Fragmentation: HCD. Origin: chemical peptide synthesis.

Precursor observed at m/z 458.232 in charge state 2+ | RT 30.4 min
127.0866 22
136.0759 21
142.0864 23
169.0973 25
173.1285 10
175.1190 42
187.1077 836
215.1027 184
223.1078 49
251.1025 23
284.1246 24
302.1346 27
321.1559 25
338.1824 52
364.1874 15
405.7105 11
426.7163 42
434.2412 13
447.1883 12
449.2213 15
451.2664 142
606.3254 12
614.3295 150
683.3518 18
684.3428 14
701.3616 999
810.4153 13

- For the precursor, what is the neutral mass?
  914.449 Da; that is (m/z − 1.00728) times 2.

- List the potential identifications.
  DVSYLYR [99%]

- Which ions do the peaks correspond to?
  175.1190 (y1); 338.1824 (y2); 451.2664 (y3); 614.3295 (y4); 701.3616 (y5); 215.1027 (b2); 302.1346 (b3); 321.1559 (y2-NH3); 434.2412 (y3-NH3); 683.3518 (y5-H2O); 284.1246 (b3-H2O); 447.1883 (b4-H2O); 187.1077 (a2); 223.1078 (internal SY-CO); 251.1025 (internal SY); 364.1874 (internal SYL); 136.0759 (imm Y)

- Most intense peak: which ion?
  m/z 701.3616 corresponds to y5, i.e. the last 5 residues (SYLYR), charge 1+.

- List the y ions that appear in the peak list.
  y1, y2, y3, y4 and y5.

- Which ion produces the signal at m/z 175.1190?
  Ion y1 is the peak at m/z 175.1190: the last residue (R), charge 1+.

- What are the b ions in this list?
  b2 and b3.